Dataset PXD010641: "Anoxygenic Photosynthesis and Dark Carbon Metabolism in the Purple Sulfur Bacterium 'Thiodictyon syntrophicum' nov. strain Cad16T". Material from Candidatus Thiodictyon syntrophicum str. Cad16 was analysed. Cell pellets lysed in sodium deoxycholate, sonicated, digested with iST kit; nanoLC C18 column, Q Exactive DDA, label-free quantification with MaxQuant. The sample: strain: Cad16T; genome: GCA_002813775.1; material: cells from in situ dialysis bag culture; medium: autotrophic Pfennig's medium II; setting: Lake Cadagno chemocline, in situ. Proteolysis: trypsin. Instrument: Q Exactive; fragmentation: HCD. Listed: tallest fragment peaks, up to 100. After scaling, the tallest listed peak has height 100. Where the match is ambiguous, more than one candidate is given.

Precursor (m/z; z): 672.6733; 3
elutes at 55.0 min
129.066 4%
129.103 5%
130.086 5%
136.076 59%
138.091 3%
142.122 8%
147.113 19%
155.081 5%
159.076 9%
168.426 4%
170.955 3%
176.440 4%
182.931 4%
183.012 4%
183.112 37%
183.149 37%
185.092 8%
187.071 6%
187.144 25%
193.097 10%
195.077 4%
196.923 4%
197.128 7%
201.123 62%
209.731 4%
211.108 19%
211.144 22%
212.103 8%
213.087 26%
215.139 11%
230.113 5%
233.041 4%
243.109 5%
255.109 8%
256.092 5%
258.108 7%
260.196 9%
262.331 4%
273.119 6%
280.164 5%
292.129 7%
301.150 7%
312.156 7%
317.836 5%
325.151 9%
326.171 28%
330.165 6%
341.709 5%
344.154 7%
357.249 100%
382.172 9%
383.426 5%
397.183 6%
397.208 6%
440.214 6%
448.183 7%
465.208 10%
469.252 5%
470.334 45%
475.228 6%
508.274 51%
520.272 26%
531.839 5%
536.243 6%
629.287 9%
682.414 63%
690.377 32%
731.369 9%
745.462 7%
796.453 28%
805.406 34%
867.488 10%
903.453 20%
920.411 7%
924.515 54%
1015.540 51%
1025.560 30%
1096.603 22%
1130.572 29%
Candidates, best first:
  EVNGTAGYQATGANPDLPLK (prob. 0.99)
Modifications: none
Chemical formula: C87H138N24O31
Precursor error: +1.0 ppm
Matched intensity: 60%
Bonds covered: 11 of 19
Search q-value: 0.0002
Protein: SD-repeat containing protein B domain-containing protein (THSYN_24390, A0A2K8UDV8)
Protein positions: 788-807
Species: Candidatus Thiodictyon
Precursor neutral mass: 2014.998 Da
Order not shown by the fragments: E1-G7, Y8-Q9, P15-D16
Labelled peaks:
  357.249 y3
  682.414 y6
  201.123 a2
  136.076 imm Y
  924.515 y9
  470.334 y4
  183.149 internal-LP-CO
  1025.560 y10
  796.453 y7
  326.171 internal-PDL
  213.087 internal-PD
  1096.603 y11
  211.144 internal-LP
  147.113 y1
  211.108 b2-H2O
  867.488 y8
  260.196 y2
  325.151 b3-H2O
  159.076 internal-GT
  382.172 b4-H2O
  629.287 b7
  255.109 internal-NGT-H2O
  212.103 internal-NP
  185.092 internal-PD-CO
  920.411 b9
  344.154 internal-NGTA
  292.129 internal-YQ
  301.150 internal-QAT
  273.119 internal-NGT
  440.214 internal-NPDL
  341.709 y6++
  230.113 internal-GTA
  129.103 y1-H2O
  130.086 y1-NH3
  243.109 internal-GAN
  129.066 internal-AG